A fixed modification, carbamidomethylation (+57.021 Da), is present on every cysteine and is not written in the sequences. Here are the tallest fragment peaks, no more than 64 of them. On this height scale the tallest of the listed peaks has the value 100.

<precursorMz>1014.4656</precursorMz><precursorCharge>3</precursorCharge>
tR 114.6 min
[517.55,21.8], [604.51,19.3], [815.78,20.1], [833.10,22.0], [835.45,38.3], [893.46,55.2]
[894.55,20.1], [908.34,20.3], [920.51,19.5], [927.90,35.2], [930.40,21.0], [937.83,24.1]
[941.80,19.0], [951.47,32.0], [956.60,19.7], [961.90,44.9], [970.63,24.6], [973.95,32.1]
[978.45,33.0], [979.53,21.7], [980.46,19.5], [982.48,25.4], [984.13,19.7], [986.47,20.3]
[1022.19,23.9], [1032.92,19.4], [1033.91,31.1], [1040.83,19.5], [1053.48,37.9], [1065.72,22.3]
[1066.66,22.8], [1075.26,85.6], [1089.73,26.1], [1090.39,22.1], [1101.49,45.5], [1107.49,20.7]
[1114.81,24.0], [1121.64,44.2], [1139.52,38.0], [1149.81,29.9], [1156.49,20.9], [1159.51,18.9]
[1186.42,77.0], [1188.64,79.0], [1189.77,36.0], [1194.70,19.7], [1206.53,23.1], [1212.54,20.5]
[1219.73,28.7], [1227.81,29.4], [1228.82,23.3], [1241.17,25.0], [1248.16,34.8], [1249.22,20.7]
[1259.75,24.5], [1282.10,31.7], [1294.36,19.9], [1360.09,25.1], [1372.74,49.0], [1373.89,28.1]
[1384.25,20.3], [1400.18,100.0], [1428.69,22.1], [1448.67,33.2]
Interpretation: TACDLGFQPVVAISEDGCCPIFSCIPK (prob. 90%)
Formula: C131H205N33O42S4 | Calculated mass: 3040.3803 Da | Explained intensity: 33% | Measured neutral mass: 3040.375 Da
Labelled peaks: y19(2+) 1075.26 | b11 1188.64 | b8 893.46 | b13 1372.74 | y9 1121.64 | y14(2+) 835.45 | y20(2+) 1139.52 | b11 iso1 1189.77 | y16(2+) 927.90 | b22(2+) 1219.73 | b13 iso1 1373.89 | b20(2+) 1089.73 | y22(2+) 1241.17 | b12 1259.75 | y21(2+) 1212.54 | b8 iso1 894.55 | y5 604.51

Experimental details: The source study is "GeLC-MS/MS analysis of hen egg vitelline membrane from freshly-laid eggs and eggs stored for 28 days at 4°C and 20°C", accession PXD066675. Origin (species): Gallus gallus. Conditions of this sample: strain: Lohmann Tradition laying hens; material: egg vitelline membrane; time: 0 days (freshly laid); treatment: none (freshly laid). The proteins were cleaved with trypsin. MS/MS acquired on LTQ Orbitrap Velos. MS2 resolution: low (0.5 m/z tolerance).